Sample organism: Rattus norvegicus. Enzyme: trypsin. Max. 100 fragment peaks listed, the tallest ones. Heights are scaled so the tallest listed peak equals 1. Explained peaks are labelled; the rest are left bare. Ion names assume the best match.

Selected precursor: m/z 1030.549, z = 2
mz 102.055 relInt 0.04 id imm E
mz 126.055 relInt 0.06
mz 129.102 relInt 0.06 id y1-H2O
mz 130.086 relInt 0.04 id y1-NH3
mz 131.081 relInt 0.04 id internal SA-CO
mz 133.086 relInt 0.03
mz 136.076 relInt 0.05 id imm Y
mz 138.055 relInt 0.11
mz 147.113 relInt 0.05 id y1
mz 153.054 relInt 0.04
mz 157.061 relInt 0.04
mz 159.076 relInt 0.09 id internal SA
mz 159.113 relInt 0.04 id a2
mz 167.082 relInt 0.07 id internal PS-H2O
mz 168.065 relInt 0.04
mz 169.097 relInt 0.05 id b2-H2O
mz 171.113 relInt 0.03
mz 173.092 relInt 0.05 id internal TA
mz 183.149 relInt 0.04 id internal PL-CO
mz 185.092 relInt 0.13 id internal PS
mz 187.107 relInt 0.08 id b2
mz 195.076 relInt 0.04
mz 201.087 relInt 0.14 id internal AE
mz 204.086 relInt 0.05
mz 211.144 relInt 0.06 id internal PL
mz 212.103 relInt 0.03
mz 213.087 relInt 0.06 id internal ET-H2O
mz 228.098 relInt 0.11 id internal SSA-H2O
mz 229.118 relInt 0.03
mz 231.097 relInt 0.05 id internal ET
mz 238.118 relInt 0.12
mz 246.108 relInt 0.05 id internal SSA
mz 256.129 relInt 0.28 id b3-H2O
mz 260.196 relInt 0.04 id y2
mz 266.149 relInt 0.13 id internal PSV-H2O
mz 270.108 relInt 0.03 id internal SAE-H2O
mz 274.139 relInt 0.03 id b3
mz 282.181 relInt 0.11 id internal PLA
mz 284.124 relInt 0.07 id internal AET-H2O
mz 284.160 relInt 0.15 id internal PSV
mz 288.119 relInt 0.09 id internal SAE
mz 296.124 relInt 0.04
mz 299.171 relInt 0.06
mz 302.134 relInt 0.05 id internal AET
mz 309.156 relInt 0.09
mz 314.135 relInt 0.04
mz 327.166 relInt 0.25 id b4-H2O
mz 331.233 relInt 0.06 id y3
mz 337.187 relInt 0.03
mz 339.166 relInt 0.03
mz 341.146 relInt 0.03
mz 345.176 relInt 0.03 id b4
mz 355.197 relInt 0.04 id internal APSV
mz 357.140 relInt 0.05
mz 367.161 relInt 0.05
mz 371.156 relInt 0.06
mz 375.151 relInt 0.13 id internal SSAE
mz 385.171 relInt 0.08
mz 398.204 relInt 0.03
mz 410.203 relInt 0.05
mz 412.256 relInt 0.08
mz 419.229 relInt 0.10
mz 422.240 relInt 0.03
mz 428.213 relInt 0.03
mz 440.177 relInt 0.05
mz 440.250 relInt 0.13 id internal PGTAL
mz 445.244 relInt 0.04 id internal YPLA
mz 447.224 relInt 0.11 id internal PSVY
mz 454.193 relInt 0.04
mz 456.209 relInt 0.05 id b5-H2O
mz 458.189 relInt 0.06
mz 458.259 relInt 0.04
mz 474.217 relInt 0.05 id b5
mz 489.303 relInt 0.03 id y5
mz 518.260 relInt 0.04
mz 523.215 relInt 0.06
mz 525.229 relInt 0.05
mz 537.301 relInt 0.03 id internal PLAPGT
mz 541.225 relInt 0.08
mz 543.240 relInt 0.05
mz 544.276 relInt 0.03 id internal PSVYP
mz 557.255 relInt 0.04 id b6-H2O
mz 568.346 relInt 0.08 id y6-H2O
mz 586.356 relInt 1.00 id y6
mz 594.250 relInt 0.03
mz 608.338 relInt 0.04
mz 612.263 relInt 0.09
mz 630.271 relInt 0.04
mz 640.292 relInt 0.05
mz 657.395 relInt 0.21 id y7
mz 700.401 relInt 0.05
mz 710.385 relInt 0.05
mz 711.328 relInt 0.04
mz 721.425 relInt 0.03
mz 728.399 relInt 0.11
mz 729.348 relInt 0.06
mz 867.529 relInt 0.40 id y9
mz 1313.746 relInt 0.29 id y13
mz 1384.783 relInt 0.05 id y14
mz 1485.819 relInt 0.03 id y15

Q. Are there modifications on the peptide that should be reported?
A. None to report.

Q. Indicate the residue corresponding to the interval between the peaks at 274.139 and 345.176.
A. The gap equals 71.037 and corresponds to alanine (A), which has a residue mass of 71.037.

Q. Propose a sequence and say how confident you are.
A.
  VSSAETTAPSVYPLAPGTALK	99%